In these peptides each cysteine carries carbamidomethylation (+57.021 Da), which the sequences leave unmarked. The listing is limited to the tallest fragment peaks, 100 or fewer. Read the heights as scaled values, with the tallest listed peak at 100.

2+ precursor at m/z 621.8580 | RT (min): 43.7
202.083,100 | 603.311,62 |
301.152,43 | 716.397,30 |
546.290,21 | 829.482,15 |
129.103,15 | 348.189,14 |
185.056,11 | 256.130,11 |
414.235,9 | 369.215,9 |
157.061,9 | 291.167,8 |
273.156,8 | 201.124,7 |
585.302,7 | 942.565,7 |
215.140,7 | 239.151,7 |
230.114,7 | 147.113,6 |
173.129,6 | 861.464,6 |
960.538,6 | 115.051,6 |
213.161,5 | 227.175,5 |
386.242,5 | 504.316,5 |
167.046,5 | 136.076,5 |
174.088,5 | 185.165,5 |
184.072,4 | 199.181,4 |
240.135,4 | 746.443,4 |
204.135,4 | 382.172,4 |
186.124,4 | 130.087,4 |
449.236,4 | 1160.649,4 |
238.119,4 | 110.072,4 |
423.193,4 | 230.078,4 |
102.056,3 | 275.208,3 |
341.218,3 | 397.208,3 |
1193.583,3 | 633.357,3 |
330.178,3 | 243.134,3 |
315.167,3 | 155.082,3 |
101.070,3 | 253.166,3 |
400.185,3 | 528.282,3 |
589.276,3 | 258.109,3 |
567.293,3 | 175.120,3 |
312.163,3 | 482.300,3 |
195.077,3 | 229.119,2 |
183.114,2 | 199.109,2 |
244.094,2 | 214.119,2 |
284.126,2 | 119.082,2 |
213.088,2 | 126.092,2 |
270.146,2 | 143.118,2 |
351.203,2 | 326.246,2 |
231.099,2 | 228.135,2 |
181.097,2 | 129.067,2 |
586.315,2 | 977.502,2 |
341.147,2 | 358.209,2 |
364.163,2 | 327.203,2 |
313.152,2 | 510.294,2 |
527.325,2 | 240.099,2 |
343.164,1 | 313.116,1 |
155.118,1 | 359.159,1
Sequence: SNVLLIGPTGSGK, tentative, 50%; else SNVLLLGPTGSGK, tentative, 50%
Leucine and isoleucine cannot be told apart here.
Measured neutral mass: 1241.701 Da
Fragment assignments for the first candidate:
  129.103 y1-H2O
  130.087 y1-NH3
  147.113 y1
  155.082 internal GP
  174.088 a2
  181.097 internal PT-H2O
  184.072 b2-H2O
  185.056 b2-NH3
  185.165 internal VL-CO
  186.124 y2-H2O
  199.109 internal PT
  199.181 internal LL-CO
  202.083 b2
  204.135 y2
  213.161 internal VL
  214.119 internal NV
  227.175 internal LL
  238.119 internal GPT-H2O
  256.130 internal GPT
  273.156 a3
  284.126 b3-NH3
  291.167 y3
  301.152 b3
  313.152 internal GPTG
  326.246 internal VLL
  327.203 internal NVL
  330.178 y4-H2O
  343.164 internal PTGS
  348.189 y4
  369.215 internal IGPT
  386.242 a4
  397.208 b4-NH3
  400.185 internal PTGSG
  414.235 b4
  449.236 y5
  510.294 b5-NH3
  527.325 b5
  528.282 y6-H2O
  546.290 y6
  585.302 y7-H2O
  603.311 y7
  716.397 y8
  829.482 y9
  942.565 y10
Probably co-isolated: NDTQEISIVDIETQKK/3 at m/z 620.99, with b2 230.078, y2 275.208, y4 504.316, y5 633.357, y6 746.443, y8 960.538, y10 1160.649

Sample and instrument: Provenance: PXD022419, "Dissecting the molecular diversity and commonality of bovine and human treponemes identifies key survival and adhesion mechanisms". Sample conditions: material: cell pellet. Peptides were produced with trypsin as the protease. Acquisition was done on Q Exactive.